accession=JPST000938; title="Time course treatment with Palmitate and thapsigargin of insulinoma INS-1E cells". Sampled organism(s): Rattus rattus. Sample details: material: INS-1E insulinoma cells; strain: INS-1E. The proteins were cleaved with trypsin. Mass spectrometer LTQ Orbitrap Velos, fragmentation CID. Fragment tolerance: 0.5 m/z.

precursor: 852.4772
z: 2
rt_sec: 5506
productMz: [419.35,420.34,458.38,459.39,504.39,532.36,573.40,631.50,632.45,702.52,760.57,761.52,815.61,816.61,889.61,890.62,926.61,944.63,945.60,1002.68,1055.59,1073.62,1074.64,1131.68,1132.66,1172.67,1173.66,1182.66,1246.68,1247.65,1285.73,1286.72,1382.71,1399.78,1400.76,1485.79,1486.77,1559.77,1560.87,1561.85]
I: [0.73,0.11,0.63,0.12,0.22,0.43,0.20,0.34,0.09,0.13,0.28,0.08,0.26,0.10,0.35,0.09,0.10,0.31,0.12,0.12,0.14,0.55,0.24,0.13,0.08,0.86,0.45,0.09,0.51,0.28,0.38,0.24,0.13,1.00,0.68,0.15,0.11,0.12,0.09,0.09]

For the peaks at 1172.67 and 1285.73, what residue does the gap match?
The residue mass of leucine or isoleucine (L/I) is 113.08, which matches the gap of 113.06.

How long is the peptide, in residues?
12 residues in total.

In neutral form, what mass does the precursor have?
First m/z − 1.00728, then × 2: 1702.940 Da.

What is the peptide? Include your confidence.
1. (itraq8)-NIVEEIEDLVAR | confident, 99%

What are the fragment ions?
{"1172.67": "y10", "419.35": "b1", "458.38": "y4", "1073.62": "y9", "1246.68": "b8", "1173.66": "y10 M+1", "532.36": "b2", "1285.73": "y11", "889.61": "b5", "631.50": "b3", "944.63": "y8", "760.57": "b4", "1247.65": "b8 M+1", "815.61": "y7", "1074.64": "y9 M+1", "1286.72": "y11 M+1", "504.39": "a2", "573.40": "y5", "1055.59": "y9-H2O", "702.52": "y6", "1131.68": "b7", "1002.68": "b6", "459.39": "y4 M+1", "945.60": "y8 M+1", "420.34": "b1 M+1", "926.61": "y8-H2O", "816.61": "y7 M+1", "890.62": "b5 M+1", "632.45": "b3 M+1", "1132.66": "b7 M+1", "761.52": "b4 M+1"}

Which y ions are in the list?
y4, y5, y6, y7, y8, y9, y10 and y11.